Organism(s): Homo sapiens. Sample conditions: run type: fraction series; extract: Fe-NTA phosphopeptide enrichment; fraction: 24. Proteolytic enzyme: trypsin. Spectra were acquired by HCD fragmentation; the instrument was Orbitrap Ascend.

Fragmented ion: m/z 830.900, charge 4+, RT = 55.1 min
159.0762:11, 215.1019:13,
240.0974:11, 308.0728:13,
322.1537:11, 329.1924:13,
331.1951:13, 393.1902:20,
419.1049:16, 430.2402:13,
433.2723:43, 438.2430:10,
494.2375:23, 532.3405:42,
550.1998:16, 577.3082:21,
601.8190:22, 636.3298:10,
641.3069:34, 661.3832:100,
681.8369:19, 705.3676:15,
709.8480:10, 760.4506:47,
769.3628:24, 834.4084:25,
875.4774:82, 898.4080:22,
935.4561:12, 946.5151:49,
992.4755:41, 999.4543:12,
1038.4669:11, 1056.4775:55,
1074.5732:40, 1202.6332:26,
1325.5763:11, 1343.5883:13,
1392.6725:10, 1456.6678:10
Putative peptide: [+304.2071]-QVEVDAQQC[+57.0215]M[+15.9949]LEILDTAGTEQFTAM[+15.9949]R
ID confidence: confident
Intensity explained: 89%
Bond coverage: 18 of 25
Observed mass: 3319.571 Da
Fragment matches: {"int(GT)": 159.08, "int(VD)": 215.10, "int(C[+57.0215]M[+15.9949])": 308.07, "y2+": 322.15, "y3-CH4SO+": 329.19, "y3+": 393.19, "y4-CH4SO+": 430.24, "b1+": 433.27, "y4+": 494.24, "b2+": 532.34, "int(C[+57.0215]M[+15.9949]LE)": 550.20, "y5-CH4SO+": 577.31, "y5+": 641.31, "b3+": 661.38, "y6-CH4SO+": 705.37, "b4+": 760.45, "y6+": 769.36, "y7-CH4SO+": 834.41, "b5+": 875.48, "y7+": 898.41, "y8-CH4SO+": 935.46, "b6+": 946.52, "y9-CH4SO+": 992.48, "y8+": 999.45, "y9-H2O+": 1038.47, "y9+": 1056.48, "b7+": 1074.57, "b8+": 1202.63, "y12-H2O+": 1325.58, "y12+": 1343.59, "y13-CH4SO+": 1392.67, "y13+": 1456.67}